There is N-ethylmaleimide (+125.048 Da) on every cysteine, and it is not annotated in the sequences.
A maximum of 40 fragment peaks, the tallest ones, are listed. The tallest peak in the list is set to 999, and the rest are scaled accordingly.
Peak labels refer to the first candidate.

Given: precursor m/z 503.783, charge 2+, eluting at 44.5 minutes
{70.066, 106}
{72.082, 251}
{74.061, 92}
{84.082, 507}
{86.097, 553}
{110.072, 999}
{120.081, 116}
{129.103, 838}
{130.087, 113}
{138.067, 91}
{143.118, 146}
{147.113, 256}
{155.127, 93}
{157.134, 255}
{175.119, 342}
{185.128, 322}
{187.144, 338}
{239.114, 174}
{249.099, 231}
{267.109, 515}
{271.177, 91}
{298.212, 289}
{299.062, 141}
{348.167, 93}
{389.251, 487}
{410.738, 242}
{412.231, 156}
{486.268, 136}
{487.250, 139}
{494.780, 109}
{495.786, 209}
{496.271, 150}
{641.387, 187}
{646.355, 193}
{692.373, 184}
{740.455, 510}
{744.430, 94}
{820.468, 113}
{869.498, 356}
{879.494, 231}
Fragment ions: y1 +R(+10.01) at 185.13, y2 +L at 298.21, y5 +TIE at 641.39, y6 +V at 740.46, y7 +E at 869.50, b2 +HE at 267.11, b2-H2O at 249.10, b3-H2O at 348.17, a2 at 239.11, precursor-H2O(2+) at 494.78, imm. V at 72.08, imm. T at 74.06, imm. L/I at 86.10, imm. H at 110.07
Proposed peptide: HEVTIELR(+10.01) - 99%
Chemical formula: C37[13C]6H73N9[15N]4O14
Theoretical neutral mass: 1005.5483 Da
Share of listed intensity explained: 45%
Bond coverage: 5 of 7
From protein: Importin subunit alpha (Pen, P52295)
Protein positions: 28-35
Measured neutral mass: 1005.551 Da

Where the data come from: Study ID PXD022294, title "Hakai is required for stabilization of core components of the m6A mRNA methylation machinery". The sample derives from Drosophila melanogaster. Experimental condition: strain: S2R+; material: cells; silac mix: Hakai knockdown (heavy) vs lacZ control knockdown (light), forward. The digestion used trypsin. Measured on Q Exactive Plus (HCD).